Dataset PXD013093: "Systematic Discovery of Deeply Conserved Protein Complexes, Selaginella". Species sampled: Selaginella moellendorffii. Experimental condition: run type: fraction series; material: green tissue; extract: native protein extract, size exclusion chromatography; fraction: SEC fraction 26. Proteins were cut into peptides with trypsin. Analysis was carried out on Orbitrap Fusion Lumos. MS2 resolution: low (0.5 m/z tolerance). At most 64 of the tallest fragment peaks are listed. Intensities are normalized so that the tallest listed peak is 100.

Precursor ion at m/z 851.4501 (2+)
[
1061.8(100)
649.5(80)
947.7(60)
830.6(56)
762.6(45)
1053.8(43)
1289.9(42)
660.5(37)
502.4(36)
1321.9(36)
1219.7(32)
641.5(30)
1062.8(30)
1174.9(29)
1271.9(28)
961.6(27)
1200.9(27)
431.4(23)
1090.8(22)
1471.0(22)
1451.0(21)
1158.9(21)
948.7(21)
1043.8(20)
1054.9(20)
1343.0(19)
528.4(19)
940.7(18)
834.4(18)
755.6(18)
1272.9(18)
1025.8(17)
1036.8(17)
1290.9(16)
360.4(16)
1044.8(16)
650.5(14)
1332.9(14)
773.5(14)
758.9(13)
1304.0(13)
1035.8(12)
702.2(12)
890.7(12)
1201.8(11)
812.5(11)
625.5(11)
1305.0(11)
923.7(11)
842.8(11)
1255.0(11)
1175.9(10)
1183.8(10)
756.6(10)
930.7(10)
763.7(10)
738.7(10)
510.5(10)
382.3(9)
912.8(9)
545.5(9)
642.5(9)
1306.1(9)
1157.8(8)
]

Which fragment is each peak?
  360.4 y(3)
  431.4 y(4)
  502.4 y(5)
  649.5 y(6)
  762.6 y(7)
  890.7 y(8)
  947.7 y(9)
  1061.8 y(10)
  1174.9 y(11)
  1289.9 y(12)
  702.2 y(13)++
  758.9 y(14)++
  528.4 b(5)
  641.5 b(6)
  755.6 b(7)
  812.5 b(8)
  940.7 b(9)
  1053.8 b(10)
  1200.9 b(11)
  1271.9 b(12)
  1343.0 b(13)
  1471.0 b(14)
  930.7 y(9)-NH3
  1157.8 y(11)-NH3
  510.5 b(5)-H2O
  738.7 b(7)-NH3
  923.7 b(9)-NH3
  1035.8 b(10)-H2O
  1036.8 b(10)-NH3
  1183.8 b(11)-NH3
  1025.8 a(10)
  842.8 prec-H2O++
  642.5 b(6) isotope
  650.5 y(6) isotope
  756.6 b(7) isotope
  763.7 y(7) isotope
  948.7 y(9) isotope
  1054.9 b(10) isotope
  1062.8 y(10) isotope
  1175.9 y(11) isotope
  1201.8 b(11) isotope
  1272.9 b(12) isotope
  1290.9 y(12) isotope

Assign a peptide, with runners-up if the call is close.
ADLLDINGQIFAAQGR [confident]

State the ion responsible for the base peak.
At m/z 1061.8: y(10), corresponding to the last 10 residues (NGQIFAAQGR), charge 1+.

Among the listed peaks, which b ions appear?
b5, b6, b7, b8, b9, b10, b11, b12, b13 and b14.